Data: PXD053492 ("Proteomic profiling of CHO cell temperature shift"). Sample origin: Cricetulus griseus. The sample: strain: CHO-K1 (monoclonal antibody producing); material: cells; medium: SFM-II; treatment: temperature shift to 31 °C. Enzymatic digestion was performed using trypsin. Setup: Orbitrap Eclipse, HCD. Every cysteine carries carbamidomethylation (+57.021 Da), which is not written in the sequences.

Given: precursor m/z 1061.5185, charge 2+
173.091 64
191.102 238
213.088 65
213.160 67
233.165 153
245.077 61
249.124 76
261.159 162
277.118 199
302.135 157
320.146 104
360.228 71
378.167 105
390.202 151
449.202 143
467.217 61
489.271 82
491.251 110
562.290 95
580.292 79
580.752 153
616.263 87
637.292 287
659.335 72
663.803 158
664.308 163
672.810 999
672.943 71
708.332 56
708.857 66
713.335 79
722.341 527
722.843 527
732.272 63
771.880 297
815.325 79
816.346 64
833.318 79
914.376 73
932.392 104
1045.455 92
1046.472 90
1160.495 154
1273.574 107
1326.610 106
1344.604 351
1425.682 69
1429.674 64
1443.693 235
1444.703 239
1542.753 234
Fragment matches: 191.102 (y_2 +TA) | 320.146 (y_3 +E) | 467.217 (y_4 +F) | 580.292 (y_5 +L) | 245.077 (b_2 +ED) | 732.272 (b_6) | 833.318 (b_7 +T) | 932.392 (b_8 +V) | 1045.455 (b_9 +L) | 1160.495 (b_10 +D) | 580.752 (b_10 2+) | 1273.574 (b_11 +L) | 637.292 (b_11 2+) | 1344.604 (b_12 +A) | 672.810 (b_12 2+) | 1443.693 (b_13 +V) | 722.341 (b_13 2+) | 1542.753 (b_14 +V) | 771.880 (b_14 2+) | 173.091 (y_2-H2O) | 302.135 (y_3-H2O) | 449.202 (y_4-H2O) | 562.290 (y_5-H2O) | 914.376 (b_8-H2O) | 1326.610 (b_12-H2O) | 663.803 (b_12-H2O 2+) | 664.308 (b_12-NH3 2+) | 1425.682 (b_13-H2O) | 713.335 (b_13-H2O 2+) | 213.160 (int. VL) | 233.165 (int. LF-CO) | 249.124 (int. FE-CO) | 261.159 (int. LF) | 277.118 (int. FE) | 360.228 (int. VLF) | 378.167 (int. FET) | 390.202 (int. LFE) | 489.271 (int. VLFE) | 491.251 (int. LFET) | 722.843 (b_13 2+ 13C) | 1444.703 (b_13 13C)
Sequences that fit:
1) EDEDDKTVLDLAVVLFETA: 0.99
Chemical formula: C93H148N20O36
Calculated monoisotopic mass: 2121.0365 Da
Backbone bonds with an ion: 13 of 18
Order not shown by the fragments: E1-D2, E3-K6, T18-A19